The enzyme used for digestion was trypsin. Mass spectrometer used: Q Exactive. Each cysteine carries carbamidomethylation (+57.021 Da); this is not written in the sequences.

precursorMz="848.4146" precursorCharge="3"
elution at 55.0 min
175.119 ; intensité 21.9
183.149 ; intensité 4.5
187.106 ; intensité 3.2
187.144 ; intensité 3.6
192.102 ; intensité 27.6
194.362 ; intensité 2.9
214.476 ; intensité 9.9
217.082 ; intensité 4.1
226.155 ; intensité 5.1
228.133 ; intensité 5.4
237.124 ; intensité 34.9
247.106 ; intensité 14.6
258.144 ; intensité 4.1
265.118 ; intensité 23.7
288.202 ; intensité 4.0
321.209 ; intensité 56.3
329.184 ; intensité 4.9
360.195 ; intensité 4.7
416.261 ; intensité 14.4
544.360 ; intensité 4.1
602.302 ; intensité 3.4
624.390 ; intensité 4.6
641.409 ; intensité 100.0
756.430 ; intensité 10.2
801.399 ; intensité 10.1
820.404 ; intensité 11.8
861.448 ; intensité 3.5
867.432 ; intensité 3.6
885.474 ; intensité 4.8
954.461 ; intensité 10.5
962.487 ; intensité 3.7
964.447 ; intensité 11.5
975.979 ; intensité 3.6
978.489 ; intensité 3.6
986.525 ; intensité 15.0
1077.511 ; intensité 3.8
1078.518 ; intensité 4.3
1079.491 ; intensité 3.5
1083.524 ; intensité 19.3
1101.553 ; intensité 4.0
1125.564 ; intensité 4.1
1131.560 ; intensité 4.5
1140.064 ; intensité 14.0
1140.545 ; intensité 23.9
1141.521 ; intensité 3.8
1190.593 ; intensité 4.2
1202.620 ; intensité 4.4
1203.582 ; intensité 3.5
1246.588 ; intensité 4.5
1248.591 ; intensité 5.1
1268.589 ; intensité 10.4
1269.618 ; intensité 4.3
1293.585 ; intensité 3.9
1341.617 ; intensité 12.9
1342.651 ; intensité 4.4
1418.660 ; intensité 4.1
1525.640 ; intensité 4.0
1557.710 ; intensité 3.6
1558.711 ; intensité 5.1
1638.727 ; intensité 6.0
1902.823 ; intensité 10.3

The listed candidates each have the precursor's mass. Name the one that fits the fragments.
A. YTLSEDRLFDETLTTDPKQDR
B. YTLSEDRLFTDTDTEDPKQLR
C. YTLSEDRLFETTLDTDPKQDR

Pick B, YTLSEDRLFTDTDTEDPKQLR. The counts of b and y ions that match are 8 for A, 21 for B and 8 for C.

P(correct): 0.99
Ion assignments:
- 175.119: y1
- 288.202: y2
- 416.261: y3
- 544.360: y4
- 641.409: y5
- 321.209: y5++
- 756.430: y6
- 885.474: y7
- 986.525: y8
- 1101.553: y9
- 1202.620: y10
- 1418.660: y12
- 1083.524: y18++
- 1140.064: y19++
- 1190.593: y20++
- 265.118: b2
- 978.489: b8
- 1125.564: b9
- 1341.617: b11
- 1557.710: b13
- 1902.823: b16
- 624.390: y5-NH3
- 1131.560: y19-NH3++
- 247.106: b2-H2O
- 360.195: b3-H2O
- 237.124: a2
- 217.082: internal SE
- 226.155: internal PK
- 1558.711: b13 isotope